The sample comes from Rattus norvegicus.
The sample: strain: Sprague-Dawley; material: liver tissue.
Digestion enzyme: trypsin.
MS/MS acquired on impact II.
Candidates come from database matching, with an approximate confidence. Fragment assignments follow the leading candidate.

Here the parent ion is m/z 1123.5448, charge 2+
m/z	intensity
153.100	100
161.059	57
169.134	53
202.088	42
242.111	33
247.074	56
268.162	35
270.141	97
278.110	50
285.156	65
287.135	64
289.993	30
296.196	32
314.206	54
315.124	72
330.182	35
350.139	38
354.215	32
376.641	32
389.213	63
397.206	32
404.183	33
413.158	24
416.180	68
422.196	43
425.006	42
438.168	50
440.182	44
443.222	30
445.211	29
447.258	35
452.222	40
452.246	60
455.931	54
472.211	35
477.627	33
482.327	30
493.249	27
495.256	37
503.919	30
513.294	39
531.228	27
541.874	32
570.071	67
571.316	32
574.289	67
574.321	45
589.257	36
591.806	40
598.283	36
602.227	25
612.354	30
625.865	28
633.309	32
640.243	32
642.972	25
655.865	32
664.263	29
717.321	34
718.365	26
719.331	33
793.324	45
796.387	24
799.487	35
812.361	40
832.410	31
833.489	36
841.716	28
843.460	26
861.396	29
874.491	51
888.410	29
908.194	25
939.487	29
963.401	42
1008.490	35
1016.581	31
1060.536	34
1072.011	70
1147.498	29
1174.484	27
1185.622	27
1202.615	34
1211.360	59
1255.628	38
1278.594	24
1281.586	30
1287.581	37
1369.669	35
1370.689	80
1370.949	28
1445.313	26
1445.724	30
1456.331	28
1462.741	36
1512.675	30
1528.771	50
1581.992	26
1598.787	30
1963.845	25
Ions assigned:
mz,ion
574.29,y(5)
1369.67,y(13)
1598.79,y(16)
287.14,b(3)
719.33,b(7)
531.23,b(5)-H2O
Top hit: AQSFDVASAPAAAEWAVPQSSR, 60%; or none of these, 40%
Precursor neutral mass: 2245.075 Da